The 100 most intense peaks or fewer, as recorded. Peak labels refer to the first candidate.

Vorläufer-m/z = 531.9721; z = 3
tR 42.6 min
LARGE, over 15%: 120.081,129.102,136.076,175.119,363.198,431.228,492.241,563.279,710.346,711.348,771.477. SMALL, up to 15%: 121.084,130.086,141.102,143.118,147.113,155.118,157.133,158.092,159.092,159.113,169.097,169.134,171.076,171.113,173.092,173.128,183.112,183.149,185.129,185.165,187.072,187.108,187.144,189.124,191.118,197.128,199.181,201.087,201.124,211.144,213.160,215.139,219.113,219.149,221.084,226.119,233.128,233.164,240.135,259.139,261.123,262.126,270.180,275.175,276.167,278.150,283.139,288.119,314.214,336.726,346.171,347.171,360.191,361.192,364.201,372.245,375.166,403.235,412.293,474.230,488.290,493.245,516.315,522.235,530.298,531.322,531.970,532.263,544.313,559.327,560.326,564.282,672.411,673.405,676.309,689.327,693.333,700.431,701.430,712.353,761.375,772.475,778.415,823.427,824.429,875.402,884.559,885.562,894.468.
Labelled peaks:
| m/z | ion |
|---|---|
| 175.119 | y1 |
| 276.167 | y2 |
| 363.198 | y3 |
| 492.241 | y4 |
| 563.279 | y5 |
| 710.346 | y6 |
| 823.427 | y7 |
| 894.468 | y8 |
| 213.160 | b2 |
| 771.477 | b7 |
| 884.559 | b8 |
| 516.315 | b9(2+) |
| 158.092 | y1-17 |
| 259.139 | y2-17 |
| 346.171 | y3-17 |
| 474.230 | y4-18 |
| 211.144 | b4-17(2+) |
| 185.165 | a2 |
| 531.970 | p(3+) |
| 143.118 | internal VA-28 |
| 157.133 | internal AI-28 |
| 171.113 | internal VA |
| 173.092 | internal AE-28 |
| 185.129 | internal AI |
| 191.118 | internal FA-28 |
| 201.087 | internal AE |
| 219.113 | internal FA |
| 233.128 | internal PY-28 |
| 261.123 | internal PY |
| 288.119 | internal AES |
| 360.191 | internal PYV |
| 403.235 | internal AIFA |
| 431.228 | internal PYVA |
| 488.290 | internal KPYV |
| 544.313 | internal PYVAI |
| 120.081 | imm(F) |
| 136.076 | imm(Y) |
| 121.084 | imm(F) M+1 |
| 262.126 | internal PY M+1 |
| 361.192 | internal PYV M+1 |
| 364.201 | y3 M+1 |
| 493.245 | y4 M+1 |
| 564.282 | y5 M+1 |
| 711.348 | y6 M+1 |
| 712.353 | y6 M+2 |
| 772.475 | b7 M+1 |
| 824.429 | y7 M+1 |
| 885.562 | b8 M+1 |
Top candidate: VLKPYVAIFAESTR - 99%
Modified residues: none
Share of listed intensity explained: 70%
Neutral mass: 1592.894 Da
Specificity: one end was not made by the enzyme
Order taken from the database: V1-L2, K3-V6

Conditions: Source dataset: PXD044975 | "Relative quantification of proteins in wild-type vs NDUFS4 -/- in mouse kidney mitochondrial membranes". Sample source (organism): Mus musculus. Recorded for this sample: material: kidney mitochondrial membranes; genotype: wild type; health: healthy; time: age 4-5 weeks. Proteolysis was carried out with trypsin. Acquired on Q Exactive HF with HCD.